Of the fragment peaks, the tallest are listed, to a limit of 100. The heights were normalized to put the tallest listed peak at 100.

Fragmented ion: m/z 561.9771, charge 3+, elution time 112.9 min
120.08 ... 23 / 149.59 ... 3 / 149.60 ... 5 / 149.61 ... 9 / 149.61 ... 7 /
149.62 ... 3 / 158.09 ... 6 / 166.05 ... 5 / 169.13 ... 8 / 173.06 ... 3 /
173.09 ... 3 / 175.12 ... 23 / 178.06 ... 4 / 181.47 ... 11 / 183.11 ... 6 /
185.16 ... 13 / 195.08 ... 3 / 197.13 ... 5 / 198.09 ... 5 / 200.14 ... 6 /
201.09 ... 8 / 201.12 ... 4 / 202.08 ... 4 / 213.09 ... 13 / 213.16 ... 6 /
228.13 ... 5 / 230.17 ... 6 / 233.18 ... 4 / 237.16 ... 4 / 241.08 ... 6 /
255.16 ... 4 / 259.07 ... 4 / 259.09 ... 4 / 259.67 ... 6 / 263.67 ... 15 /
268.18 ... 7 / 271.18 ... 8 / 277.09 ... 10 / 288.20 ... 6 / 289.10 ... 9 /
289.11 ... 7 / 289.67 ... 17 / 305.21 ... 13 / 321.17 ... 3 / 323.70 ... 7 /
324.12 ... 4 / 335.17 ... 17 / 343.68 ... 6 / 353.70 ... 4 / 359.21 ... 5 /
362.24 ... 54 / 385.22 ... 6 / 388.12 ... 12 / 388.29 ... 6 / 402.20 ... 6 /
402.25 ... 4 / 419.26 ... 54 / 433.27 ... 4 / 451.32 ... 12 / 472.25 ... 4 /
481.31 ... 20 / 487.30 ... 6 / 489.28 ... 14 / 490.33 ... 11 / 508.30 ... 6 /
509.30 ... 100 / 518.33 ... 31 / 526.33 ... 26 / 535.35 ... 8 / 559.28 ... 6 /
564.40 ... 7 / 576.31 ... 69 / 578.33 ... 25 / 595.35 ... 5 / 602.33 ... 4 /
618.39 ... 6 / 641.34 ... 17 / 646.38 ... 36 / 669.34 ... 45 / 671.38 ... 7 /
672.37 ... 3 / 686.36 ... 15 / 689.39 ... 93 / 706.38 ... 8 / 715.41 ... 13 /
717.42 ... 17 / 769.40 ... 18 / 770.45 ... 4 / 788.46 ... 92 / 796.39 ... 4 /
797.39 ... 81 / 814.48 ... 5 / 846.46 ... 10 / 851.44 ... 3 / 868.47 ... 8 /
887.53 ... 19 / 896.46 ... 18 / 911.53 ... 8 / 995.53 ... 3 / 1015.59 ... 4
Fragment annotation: y(1) +R 175.12 | y(2) +L 288.20 | y(3) +N 402.25 | y(4) +S 489.28 | y(5) +S 576.31 | y(6) +I 689.39 | y(7) +V 788.46 | y(8) +V 887.53 | y(9) +Q 1015.59 | y(9)^2 508.30 | b(1) +(tmtpro)-G 362.24 | b(2) +F 509.30 | b(3) +C(cam) 669.34 | b(4) +Q 797.39 | b(5) +V 896.46 | b(6) +V 995.53 | y(1)-NH3 158.09 | y(2)-NH3 271.18 | y(3)-NH3 385.22 | y(4)-NH3 472.25 | y(5)-NH3 559.28 | y(6)-H2O 671.38 | y(6)-NH3 672.37 | y(7)-H2O 770.45 | a(2) 481.31 | a(3) 641.34 | a(4) 769.40 | a(5) 868.47 | int IS-H2O 183.11 | int VI-CO 185.16 | int QV-CO 200.14 | int IS 201.12 | int SN 202.08 | int VI 213.16 | int QV 228.13 | int C(cam)Q 289.10 | int SSN 289.11 | int ISSN 402.20 | F immonium 120.08 | whole tag 305.21
Top hit: (tmtpro)-GFC(cam)QVVISSNLR
Confidence in the match: near certain
Explained intensity: 60%; Bonds covered: 11 of 11; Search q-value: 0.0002

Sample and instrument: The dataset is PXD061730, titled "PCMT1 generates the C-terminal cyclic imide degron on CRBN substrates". The study covers Homo sapiens and Mus musculus. Peptides were generated by digestion with trypsin. Mass spectrometer: Orbitrap Eclipse. Fragmentation method: HCD.